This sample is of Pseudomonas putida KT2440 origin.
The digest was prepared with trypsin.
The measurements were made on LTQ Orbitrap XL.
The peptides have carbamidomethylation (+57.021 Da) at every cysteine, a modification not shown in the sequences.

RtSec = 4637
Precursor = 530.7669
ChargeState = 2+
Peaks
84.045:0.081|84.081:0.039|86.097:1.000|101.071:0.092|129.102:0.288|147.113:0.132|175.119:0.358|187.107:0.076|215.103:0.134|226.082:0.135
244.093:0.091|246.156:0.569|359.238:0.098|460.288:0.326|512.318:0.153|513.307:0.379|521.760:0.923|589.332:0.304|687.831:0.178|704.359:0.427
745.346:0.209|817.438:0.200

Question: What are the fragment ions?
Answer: {"84.045": "imm. E-H2O", "86.097": "imm. L/I", "101.071": "a1", "175.119": "y1", "226.082": "b2-H2O", "244.093": "b2", "359.238": "y3", "460.288": "y4", "521.760": "parent-H2O++", "589.332": "y5", "704.359": "y6", "817.438": "y7"}

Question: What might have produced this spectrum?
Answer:
  QDLDETALR (prob. 0.99)

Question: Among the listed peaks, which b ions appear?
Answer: b2.

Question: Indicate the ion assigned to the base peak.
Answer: The peak at m/z 86.097 comes from imm. L/I, that is, the immonium ion of leucine or isoleucine.

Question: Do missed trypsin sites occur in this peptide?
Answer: None present.

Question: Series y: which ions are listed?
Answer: y1, y3, y4, y5, y6 and y7.